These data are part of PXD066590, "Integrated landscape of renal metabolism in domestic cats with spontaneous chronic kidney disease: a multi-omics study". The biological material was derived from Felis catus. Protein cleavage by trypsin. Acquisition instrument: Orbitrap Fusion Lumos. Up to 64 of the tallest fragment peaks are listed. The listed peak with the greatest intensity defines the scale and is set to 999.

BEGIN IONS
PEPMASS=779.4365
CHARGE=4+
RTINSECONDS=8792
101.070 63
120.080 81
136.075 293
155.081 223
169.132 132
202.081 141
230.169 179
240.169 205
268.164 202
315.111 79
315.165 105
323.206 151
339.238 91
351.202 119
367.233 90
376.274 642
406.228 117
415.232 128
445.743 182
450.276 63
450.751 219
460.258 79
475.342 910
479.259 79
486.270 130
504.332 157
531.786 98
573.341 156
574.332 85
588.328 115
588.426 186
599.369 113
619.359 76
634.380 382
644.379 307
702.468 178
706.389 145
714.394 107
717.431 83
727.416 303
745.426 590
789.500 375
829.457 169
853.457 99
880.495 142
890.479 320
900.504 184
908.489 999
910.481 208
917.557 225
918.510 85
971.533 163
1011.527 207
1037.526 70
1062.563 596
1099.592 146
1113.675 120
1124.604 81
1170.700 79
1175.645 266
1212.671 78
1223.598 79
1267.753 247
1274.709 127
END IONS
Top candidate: [TMT6plex]-TELATYPGIVVSNIC[Carbamidomethyl]PGPVQSNIVK[TMT6plex]
Probability correct: 99%
Modified residues: a TMT 6/10/11-plex tag on the N-terminus, carbamidomethylation on C15 and a TMT 6/10/11-plex tag on K25 | Molecular formula: C134[13C]8H234N32[15N]2O41S | Theoretical neutral mass: 3113.7201 Da | Matched intensity: 70% | Taxon: Felis catus | Precursor neutral mass: 3113.717 Da
Peaks accounted for: 376.274 y1, 475.342 y2, 588.426 y3, 702.468 y4, 789.500 y5, 917.557 y6, 1113.675 y8, 1170.700 y9, 1267.753 y10, 634.380 y10++, 714.394 y11++, 460.258 b2, 573.341 b3, 644.379 b4, 745.426 b5, 908.489 b6, 1062.563 b8, 1175.645 b9, 1274.709 b10, 450.276 y6-H2O++, 727.416 b5-H2O, 890.479 b6-H2O, 717.431 a5, 880.495 a6, 155.081 internal-PG, 202.081 internal-SN, 268.164 internal-PGI, 315.111 internal-C[Carbamidomethyl]PG, 315.165 internal-SNI, 351.202 internal-PGPV, 367.233 internal-PGIV, 479.259 internal-PGPVQ, 101.070 imm(Q), 136.075 imm(Y), 230.169 intact tag